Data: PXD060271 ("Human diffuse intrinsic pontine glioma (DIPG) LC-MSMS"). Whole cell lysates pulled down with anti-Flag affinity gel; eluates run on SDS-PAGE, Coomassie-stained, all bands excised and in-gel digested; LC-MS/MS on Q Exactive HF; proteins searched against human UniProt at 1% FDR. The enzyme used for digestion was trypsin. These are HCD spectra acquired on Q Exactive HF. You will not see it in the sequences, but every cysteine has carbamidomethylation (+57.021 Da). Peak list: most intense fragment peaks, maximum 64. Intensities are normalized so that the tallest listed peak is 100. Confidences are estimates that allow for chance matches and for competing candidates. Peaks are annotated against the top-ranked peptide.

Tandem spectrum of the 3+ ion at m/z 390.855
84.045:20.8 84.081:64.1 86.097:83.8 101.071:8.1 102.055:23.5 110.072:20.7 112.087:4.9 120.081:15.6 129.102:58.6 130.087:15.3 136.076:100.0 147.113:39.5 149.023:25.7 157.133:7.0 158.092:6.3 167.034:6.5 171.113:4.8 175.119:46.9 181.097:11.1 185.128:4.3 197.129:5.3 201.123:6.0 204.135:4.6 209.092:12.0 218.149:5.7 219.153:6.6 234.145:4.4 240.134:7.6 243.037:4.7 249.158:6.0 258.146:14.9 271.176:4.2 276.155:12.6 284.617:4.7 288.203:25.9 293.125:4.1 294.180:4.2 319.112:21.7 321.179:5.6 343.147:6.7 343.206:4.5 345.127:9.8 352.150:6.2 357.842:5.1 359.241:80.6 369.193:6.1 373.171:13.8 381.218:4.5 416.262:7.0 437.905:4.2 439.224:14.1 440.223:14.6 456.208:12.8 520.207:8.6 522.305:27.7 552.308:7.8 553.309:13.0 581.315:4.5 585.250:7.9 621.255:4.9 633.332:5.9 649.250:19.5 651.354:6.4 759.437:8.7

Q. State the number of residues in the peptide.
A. It contains 9 residues.

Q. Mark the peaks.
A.
- 175.119: y1
- 288.203: y2
- 359.241: y3
- 522.305: y4
- 651.354: y5
- 258.146: b2
- 373.171: b3
- 520.207: b4
- 649.250: b5
- 158.092: y1-17
- 271.176: y2-17
- 633.332: y5-18
- 240.134: b2-18
- 456.208: b4-64
- 585.250: b5-64
- 621.255: a5
- 157.133: AL-28 internal
- 185.128: AL internal
- 84.045: immonium E-18
- 84.081: immonium K-17
- 86.097: immonium L/I
- 102.055: immonium E
- 112.087: immonium R-17
- 136.076: immonium Y

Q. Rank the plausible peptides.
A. KEDM(ox)EYALR, probability 0.99